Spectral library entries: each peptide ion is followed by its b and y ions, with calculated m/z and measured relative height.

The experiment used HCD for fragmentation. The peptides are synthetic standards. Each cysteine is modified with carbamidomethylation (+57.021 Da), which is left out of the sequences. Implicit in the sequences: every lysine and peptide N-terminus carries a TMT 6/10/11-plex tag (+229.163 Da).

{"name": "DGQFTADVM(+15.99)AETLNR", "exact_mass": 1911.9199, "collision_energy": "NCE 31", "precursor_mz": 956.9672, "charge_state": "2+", "mz": [175.1190,289.1619,345.1971,402.2186,503.2936,530.2772,632.3362,677.3456,703.3734,778.3933,849.4304,850.4088,949.4772,964.4573,1063.5258,1064.5040,1135.5413], "abundance": [316,53,684,105,526,526,53,368,158,263,211,53,579,1000,263,105,53], "label": ["y1","y2","b1","b2","y4","b3","y5","b4","y6","b5","b6","y7","y8","b7","b8","y9","y10"]}

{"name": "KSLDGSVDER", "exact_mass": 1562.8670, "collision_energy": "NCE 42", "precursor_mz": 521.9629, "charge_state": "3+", "mz": [175.1190,294.2177,304.1616,337.7337,394.2757,419.1885,451.7892,480.2999,518.2569,523.8160,573.3502,587.4281,630.8636,662.3104,695.3849,777.3373,902.5712,977.4534], "abundance": [440,50,1000,80,30,20,370,110,10,210,50,10,330,260,50,30,10,30], "label": ["y1","b1++","y2","b2++","b3++","y3","b4++","b5++","y4","b6++","b7++","b1","b8++","y6","b9++","y7","b4","y9"]}

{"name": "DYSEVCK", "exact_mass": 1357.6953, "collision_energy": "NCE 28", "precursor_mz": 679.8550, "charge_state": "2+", "mz": [345.1971,376.2757,508.2605,536.3064,595.2925,635.3748,724.3351,764.4174,823.4035,851.4494,1014.5128], "abundance": [1000,350,390,560,230,520,610,290,590,460,560], "label": ["b1","y1","b2","y2","b3","y3","b4","y4","b5","y5","y6"]}

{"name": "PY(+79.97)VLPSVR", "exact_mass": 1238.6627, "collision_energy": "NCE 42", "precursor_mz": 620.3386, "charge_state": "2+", "mz": [175.1190,274.1874,327.2230,361.2194,458.2722,570.2526,571.3562,669.3210,670.4246,782.4051,913.4543,966.4899], "abundance": [1000,150,30,50,750,310,290,730,100,630,60,40], "label": ["y1","y2","b1","y3","y4","b2","y5","b3","y6","b4","y7","b6"]}

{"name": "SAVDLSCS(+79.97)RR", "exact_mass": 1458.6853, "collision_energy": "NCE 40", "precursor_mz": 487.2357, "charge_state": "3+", "mz": [166.1137,175.1190,317.2022,388.2393,487.3078,602.3347,715.4188,802.4508], "abundance": [60,220,80,320,270,1000,80,20], "label": ["y2++","y1","b1","b2","b3","b4","b5","b6"]}

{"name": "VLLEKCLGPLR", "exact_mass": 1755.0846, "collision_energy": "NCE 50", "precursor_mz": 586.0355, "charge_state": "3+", "mz": [175.1190,288.2030,329.2386,385.2558,442.2773,442.3227,521.3572,536.8286,555.4067,601.3726,657.9146,684.4493,714.4339,715.3920,1201.6925,1314.7765], "abundance": [1000,40,750,120,150,610,340,20,260,160,50,260,40,110,20,20], "label": ["y1","y2","b1","y3","y4","b2","b5++","y7++","b3","b6++","b7++","b4","y10++","y6","y8","y9"]}

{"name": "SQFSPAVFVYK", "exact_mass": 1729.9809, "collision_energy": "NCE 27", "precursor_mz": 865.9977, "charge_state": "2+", "mz": [317.2022,376.2757,445.2608,526.8207,539.3391,592.3292,638.4075,679.3613,776.4140,785.4759,847.4511,884.5443,946.5195,955.5814,1052.6342,1093.5880,1139.6663,1192.6564,1286.7346,1355.7197,1414.7932], "abundance": [390,770,540,30,820,620,320,1000,10,510,220,120,360,50,580,160,250,200,130,90,50], "label": ["b1","y1","b2","y7++","y2","b3","y3","b4","b5","y4","b6","y5","b7","y6","y7","b8","y8","b9","y9","b10","y10"]}

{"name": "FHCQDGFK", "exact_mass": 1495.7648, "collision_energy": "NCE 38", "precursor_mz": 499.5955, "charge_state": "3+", "mz": [257.6524,262.1757,337.6677,376.2757,377.2386,401.6970,459.2105,487.7212,514.2975,523.3442,560.7740,580.3656,674.3282,695.3926,823.4511,983.4818], "abundance": [230,30,240,940,650,180,260,100,1000,290,30,830,150,490,100,20], "label": ["b2++","y2++","b3++","y1","b1","b4++","b5++","b6++","b2","y2","y7++","y3","b3","y4","y5","y6"]}

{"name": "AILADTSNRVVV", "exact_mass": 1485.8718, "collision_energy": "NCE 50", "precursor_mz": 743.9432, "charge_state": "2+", "mz": [217.1547,301.2073,414.2914,472.3242,527.3754,586.3671,598.4125,673.3992,713.4395,774.4468,814.4872,901.5192,1015.5621], "abundance": [30,1000,580,30,360,20,150,10,270,100,30,10,20], "label": ["y2","b1","b2","y4","b3","y5","b4","y6","b5","y7","b6","b7","b8"]}

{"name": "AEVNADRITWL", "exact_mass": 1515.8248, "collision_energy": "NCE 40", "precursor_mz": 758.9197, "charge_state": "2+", "mz": [132.1019,301.2073,318.1812,419.2289,430.2499,493.2668,529.3184,549.8089,600.3327,643.3613,688.4141,693.3724,714.3984,803.4410,829.4253,874.4781,985.5264,988.5211,1087.5895,1216.6321], "abundance": [20,570,160,30,1000,480,480,30,80,470,550,70,210,50,510,60,10,90,170,100], "label": ["y1","b1","y2","y3","b2","b7++","b3","b8++","b9++","b4","y5","b10++","b5","y6","b6","y7","b7","y8","y9","y10"]}

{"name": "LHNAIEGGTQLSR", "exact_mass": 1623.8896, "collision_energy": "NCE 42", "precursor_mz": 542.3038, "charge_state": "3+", "mz": [175.1190,240.6602,262.1510,297.6817,333.2003,343.2543,375.2350,480.3132,503.2936,594.3561,604.3413,661.3628,665.3932,718.3842,847.4268,960.5109,1031.5480], "abundance": [100,290,40,1000,300,210,40,530,40,150,20,40,100,240,270,60,20], "label": ["y1","b2++","y2","b3++","b4++","b1","y3","b2","y4","b3","y5","y6","b4","y7","y8","y9","y10"]}

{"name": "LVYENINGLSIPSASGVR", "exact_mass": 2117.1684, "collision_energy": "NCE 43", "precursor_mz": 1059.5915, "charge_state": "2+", "mz": [175.1190,274.1874,331.2088,343.2543,418.2408,442.3227,489.2780,576.3100,605.3860,673.3628,734.4286,786.4468,848.4716,873.4789,961.5556,986.5629,1043.5844,1075.5985,1132.6200,1157.6273,1245.7041,1270.7114,1384.7543], "abundance": [260,20,60,1000,50,540,60,20,190,220,210,40,230,50,50,20,60,30,50,50,10,20,30], "label": ["y1","y2","y3","b1","y4","b2","y5","y6","b3","y7","b4","y8","b5","y9","b6","y10","y11","b7","b8","y12","b9","y13","y14"]}

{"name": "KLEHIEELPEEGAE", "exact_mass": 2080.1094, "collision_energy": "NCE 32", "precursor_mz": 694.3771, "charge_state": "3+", "mz": [148.0604,219.0975,276.1190,405.1616,415.2810,483.8105,540.3525,587.4281,604.8738,631.2570,669.3951,725.9371,774.4635,829.5547,838.9848,903.5061,932.0168,966.6136,1450.8669], "abundance": [210,80,20,20,40,190,140,20,240,50,1000,690,20,30,80,20,40,20,10], "label": ["y1","y2","y3","y4","b3++","b4++","b5++","b1","b6++","y6","b7++","b8++","b9++","b3","b10++","b11++","b12++","b4","b8"]}

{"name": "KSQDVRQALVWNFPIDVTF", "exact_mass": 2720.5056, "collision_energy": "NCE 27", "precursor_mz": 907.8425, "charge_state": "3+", "mz": [166.0863,267.1339,366.2024,459.2765,686.4091,691.3661,742.9511,792.4853,885.5250,917.5457,942.5464,1016.0806,1064.6071,1121.1490,1138.5568,1178.6625,1228.1968,1278.7206], "abundance": [58,442,19,154,58,288,173,519,231,96,577,1000,19,231,38,442,288,19], "label": ["y1","y2","y3","b4++","b8++","y6","b9++","b10++","b11++","b4","b12++","b13++","b14++","b15++","y9","b16++","b17++","b18++"]}